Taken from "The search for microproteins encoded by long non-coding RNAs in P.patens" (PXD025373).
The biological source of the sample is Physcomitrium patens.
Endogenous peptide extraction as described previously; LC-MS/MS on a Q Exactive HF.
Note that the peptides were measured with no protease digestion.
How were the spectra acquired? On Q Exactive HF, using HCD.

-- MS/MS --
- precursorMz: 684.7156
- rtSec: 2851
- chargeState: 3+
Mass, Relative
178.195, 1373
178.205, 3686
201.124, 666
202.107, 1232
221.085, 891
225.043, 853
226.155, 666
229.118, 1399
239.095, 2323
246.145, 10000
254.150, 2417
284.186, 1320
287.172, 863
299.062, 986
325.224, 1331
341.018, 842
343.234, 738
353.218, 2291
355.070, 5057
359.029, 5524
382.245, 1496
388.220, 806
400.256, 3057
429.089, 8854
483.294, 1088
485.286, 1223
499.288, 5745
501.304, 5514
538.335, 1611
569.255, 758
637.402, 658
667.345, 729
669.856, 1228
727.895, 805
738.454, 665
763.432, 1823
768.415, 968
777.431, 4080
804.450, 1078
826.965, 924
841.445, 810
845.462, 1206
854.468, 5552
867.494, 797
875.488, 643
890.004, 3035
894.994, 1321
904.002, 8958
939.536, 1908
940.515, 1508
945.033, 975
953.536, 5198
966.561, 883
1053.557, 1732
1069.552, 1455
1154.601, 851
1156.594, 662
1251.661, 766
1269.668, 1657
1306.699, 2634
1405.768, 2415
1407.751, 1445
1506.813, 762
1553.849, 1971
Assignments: 246.15 y2, 499.29 y5, 287.17 b3, 400.26 b4, 501.30 b5, 841.45 b8, 940.52 b9, 1069.55 b10, 1156.59 b11, 1269.67 b12, 727.90 b14^2, 1553.85 b15, 777.43 b15^2, 854.47 b17^2, 904.00 b18^2, 953.54 b19^2, 229.12 y2-17, 966.56 y10-17, 382.25 b4-18, 483.29 b5-18, 1251.66 b12-18, 845.46 b17-18^2, 894.99 b18-18^2, 201.12 SL internal, 254.15 GVP internal, 325.22 KLT-18 internal, 343.23 KLT internal, 353.22 VPGV internal, 569.26 PDQVE internal
Shortlist:
#1 SAKLTPDQVESLKGVPGVVQ (0.99)
Theoretical neutral mass: 2051.1263 Da
Error: -0.6 ppm
Matched intensity: 54%
Backbone bonds with an ion: 13 of 19
Stretches of unproven order: S1-K3, P6-Q8, K13-G14, P16-G17